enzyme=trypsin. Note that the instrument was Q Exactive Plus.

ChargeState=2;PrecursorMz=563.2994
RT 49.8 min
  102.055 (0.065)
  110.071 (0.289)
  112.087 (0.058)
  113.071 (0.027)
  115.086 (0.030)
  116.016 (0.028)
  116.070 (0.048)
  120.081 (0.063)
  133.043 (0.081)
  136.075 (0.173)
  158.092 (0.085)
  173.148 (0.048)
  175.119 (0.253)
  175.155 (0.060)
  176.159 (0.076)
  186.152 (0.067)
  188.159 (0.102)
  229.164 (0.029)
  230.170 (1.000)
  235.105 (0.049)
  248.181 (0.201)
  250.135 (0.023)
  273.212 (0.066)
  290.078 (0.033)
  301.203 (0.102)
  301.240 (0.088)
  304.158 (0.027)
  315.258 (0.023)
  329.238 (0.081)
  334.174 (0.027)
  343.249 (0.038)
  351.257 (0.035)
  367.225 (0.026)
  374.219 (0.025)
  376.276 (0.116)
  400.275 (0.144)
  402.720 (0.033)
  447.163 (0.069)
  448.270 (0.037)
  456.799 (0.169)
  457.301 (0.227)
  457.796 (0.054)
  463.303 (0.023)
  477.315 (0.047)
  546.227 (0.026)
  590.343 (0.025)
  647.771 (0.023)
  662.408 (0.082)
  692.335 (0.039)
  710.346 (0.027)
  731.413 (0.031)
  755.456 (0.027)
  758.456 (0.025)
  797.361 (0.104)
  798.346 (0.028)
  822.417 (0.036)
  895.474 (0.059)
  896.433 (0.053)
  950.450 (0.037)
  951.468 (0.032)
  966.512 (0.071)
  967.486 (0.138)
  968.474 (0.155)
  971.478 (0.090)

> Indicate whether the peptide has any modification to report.
Affirmative: a TMT 6/10/11-plex tag on the N-terminus and carbamidomethylation on C5.

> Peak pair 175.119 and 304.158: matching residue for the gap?
The two peaks differ by 129.039; this matches glutamate (E), residue mass 129.043.

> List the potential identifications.
[+229.1629]-VAYVC[+57.0215]ER - 95%

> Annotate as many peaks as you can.
- Imm-E, 102.06
- Imm-R-NH3, 112.09
- Imm-C(cam), 133.04
- Imm-Y, 136.08
- y1-NH3, 158.09
- y1, 175.12
- cleaved tag, 230.17
- a1, 301.24
- y2, 304.16
- b1, 329.24
- int AYV, 334.17
- b2, 400.28
- y3-NH3, 447.16
- y4-NH3, 546.23
- b4, 662.41
- y6, 797.36